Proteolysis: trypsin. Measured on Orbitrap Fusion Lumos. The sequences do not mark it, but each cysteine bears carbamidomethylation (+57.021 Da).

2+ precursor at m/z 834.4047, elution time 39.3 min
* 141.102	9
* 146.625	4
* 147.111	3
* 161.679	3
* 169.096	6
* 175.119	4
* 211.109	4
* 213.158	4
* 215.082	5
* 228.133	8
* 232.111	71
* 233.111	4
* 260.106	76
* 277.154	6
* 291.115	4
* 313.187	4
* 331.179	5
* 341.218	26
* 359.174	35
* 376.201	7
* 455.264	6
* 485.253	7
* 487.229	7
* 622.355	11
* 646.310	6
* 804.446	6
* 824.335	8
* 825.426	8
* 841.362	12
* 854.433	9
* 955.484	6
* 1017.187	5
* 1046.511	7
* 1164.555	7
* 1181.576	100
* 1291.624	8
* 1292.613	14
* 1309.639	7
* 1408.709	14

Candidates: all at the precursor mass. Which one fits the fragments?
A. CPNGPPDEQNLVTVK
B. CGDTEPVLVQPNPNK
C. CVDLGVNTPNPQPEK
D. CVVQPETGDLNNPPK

Select D (CVVQPETGDLNNPPK).

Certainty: 0.99
Interpreted peaks:
147.111  y1
228.133  int VQ
232.111  a2
260.106  b2
331.179  a3
341.218  y3
359.174  b3
455.264  y4
487.229  b4
646.310  y12-H2O++
854.433  y8
955.484  y9
1164.555  y11-NH3
1181.576  y11
1291.624  y12-H2O
1292.613  y12-NH3
1309.639  y12
1408.709  y13